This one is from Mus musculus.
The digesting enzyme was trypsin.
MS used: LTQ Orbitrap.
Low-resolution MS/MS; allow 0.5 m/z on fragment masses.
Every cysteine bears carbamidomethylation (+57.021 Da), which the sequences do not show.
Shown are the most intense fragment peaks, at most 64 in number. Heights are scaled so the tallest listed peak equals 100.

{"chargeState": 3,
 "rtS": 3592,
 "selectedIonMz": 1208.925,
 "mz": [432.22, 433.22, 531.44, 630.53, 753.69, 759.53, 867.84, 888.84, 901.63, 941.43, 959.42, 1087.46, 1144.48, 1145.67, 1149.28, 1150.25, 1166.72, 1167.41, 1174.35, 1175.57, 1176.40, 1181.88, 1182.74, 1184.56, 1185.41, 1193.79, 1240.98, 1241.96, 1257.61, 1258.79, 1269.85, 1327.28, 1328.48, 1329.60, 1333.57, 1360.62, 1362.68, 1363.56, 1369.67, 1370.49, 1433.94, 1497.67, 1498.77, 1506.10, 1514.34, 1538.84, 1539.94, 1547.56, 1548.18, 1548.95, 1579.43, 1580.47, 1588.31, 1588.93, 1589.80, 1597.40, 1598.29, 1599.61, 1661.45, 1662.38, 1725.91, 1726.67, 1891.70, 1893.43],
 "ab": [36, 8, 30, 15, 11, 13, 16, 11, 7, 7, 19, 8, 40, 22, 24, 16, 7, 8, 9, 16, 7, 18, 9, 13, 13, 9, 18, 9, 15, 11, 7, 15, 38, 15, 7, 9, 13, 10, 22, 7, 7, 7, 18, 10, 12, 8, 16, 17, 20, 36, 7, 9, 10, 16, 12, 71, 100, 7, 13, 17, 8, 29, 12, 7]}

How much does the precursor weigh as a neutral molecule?
Neutral mass: 3623.753 Da; formula: (m/z − 1.00728) × 3.

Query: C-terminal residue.
Arginine [R].

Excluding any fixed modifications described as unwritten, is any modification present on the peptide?
Yes. Mods: oxidation on M23.

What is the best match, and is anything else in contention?
ASGASILSTLANLEGEETFEVTM(ox)LGQAEEVVQER - confident

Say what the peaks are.
- y3 +QER, 432.22
- y8, 959.42
- y9 +Q, 1087.46
- y10 +G, 1144.48
- y11 +L, 1257.61
- y15++, 867.84
- y20++, 1149.28
- y23++ +NLE, 1327.28
- y24++ +A, 1362.68
- b10, 901.63
- b14, 1328.48
- b23++, 1184.56
- b24++ +L, 1240.98
- b26++ +GQ, 1333.57
- b28++ +AE, 1433.94
- b30++ +EV, 1548.18
- b31++ +V, 1597.40
- b32++ +Q, 1661.45
- b33++ +E, 1725.91
- y8-H2O, 941.43
- b16-NH3, 1497.67
- b23-H2O++, 1175.57
- b30-H2O++, 1538.84
- b31-H2O++, 1588.31
- y3 M+1, 433.22
- y10 M+1, 1145.67
- y11 M+1, 1258.79
- b14 M+1, 1329.60

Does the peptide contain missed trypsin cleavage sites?
None present.

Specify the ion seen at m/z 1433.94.
m/z 1433.94 is labelled b28++, which refers to the first 28 residues (ASGASILSTLANLEGEETFEVTMLGQAE), charge 2+.

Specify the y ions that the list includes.
y3, y8, y9, y10, y11, y15, y20, y23 and y24.